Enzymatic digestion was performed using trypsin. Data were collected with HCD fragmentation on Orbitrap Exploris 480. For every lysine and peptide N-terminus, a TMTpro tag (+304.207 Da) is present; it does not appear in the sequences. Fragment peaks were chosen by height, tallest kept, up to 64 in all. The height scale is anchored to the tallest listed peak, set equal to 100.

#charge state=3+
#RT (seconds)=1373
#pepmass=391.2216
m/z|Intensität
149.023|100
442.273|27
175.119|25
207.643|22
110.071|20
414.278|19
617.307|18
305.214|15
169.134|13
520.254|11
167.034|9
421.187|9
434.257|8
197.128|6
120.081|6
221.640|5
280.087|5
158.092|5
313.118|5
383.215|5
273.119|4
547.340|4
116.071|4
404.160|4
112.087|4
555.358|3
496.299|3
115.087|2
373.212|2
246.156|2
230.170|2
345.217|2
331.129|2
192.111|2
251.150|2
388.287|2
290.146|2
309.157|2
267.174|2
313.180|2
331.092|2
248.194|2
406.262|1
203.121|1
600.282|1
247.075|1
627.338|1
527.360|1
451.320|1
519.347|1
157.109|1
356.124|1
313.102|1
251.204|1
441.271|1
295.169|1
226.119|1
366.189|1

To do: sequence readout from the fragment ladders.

Taking the precursor at m/z 391.2216 with its charge of 3+, we get a neutral mass of 1170.643 Da.

y series from the C-terminal end, starting value H2O + H+ (19.018):
y1 175.119: +156.101 = R
y2 290.146: +115.027 = D
y3 421.187: +131.041 = M
y4 520.254: +99.067 = V
y5 617.307: +97.053 = P
What is left from the last y ion to MH+: 554.34 = maybe H + L/I, after taking off the terminal +304.21; order not shown

b series (read from the N-terminus; start 1.007, a proton):
b1 442.273: +441.266 = H with the terminal +304.21
b2 555.358: +113.085 = L/I

We match the spectrum to HLPVMDR, calculated mass 1170.650 Da. The masses do not tell L from I, so that choice is not read from the ladders.

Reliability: 0.99
Marked peaks:
mz,ion
110.071,Imm-H
112.087,Imm-R-17
157.109,y1-18
158.092,y1-17
175.119,y1
221.640,b1^2+
273.119,y2-17
290.146,y2
305.214,tag ion
309.157,y5^2+
404.160,y3-17
414.278,a1
421.187,y3
442.273,b1
520.254,y4
527.360,a2
555.358,b2
600.282,y5-17
617.307,y5